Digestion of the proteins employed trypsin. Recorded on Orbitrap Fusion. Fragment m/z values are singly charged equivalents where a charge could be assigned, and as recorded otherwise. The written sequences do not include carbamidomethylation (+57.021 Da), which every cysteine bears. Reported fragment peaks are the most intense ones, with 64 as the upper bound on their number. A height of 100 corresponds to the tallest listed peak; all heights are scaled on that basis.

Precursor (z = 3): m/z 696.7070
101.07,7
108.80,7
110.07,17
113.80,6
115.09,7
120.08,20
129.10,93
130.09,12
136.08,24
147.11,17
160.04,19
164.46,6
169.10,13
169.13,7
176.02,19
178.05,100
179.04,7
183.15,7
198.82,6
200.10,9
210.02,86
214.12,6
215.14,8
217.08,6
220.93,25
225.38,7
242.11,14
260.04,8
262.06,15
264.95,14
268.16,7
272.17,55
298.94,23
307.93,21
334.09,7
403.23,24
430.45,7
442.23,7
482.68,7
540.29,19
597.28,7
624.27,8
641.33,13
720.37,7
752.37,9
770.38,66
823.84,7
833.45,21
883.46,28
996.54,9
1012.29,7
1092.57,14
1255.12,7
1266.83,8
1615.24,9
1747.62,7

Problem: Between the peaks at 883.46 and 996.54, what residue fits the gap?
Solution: A gap of 113.08 fits leucine or isoleucine (L/I), residue mass 113.08.

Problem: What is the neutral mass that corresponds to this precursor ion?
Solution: 2087.099 Da, from (m/z − 1.00728) × 3.

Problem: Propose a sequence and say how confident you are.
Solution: KVYNQSLTGTLIETHGAQK
P(correct): 0.99

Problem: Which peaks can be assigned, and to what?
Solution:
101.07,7 immonium Q
108.80,7 ?
110.07,17 immonium H
113.80,6 ?
115.09,7 ?
120.08,20 ?
129.10,93 y1-H2O
130.09,12 y1-NH3
136.08,24 immonium Y
147.11,17 y1
160.04,19 ?
164.46,6 ?
169.10,13 ?
169.13,7 ?
176.02,19 ?
178.05,100 ?
179.04,7 ?
183.15,7 ?
198.82,6 ?
200.10,9 ?
210.02,86 ?
214.12,6 ?
215.14,8 ?
217.08,6 ?
220.93,25 ?
225.38,7 ?
242.11,14 ?
260.04,8 ?
262.06,15 ?
264.95,14 ?
268.16,7 ?
272.17,55 ?
298.94,23 ?
307.93,21 ?
334.09,7 ?
403.23,24 y4
430.45,7 ?
442.23,7 y8++
482.68,7 ?
540.29,19 y5
597.28,7 ?
624.27,8 ?
641.33,13 y6
720.37,7 b6
752.37,9 y7-H2O
770.38,66 y7
823.84,7 ?
833.45,21 b7
883.46,28 y8
996.54,9 y9
1012.29,7 ?
1092.57,14 b10
1255.12,7 ?
1266.83,8 ?
1615.24,9 ?
1747.62,7 ?

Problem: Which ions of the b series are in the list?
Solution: b6, b7 and b10.

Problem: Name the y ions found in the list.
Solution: y1, y4, y5, y6, y7, y8 and y9.

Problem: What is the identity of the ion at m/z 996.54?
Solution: What appears at m/z 996.54 is y9, namely the last 9 residues (LIETHGAQK), charge 1+.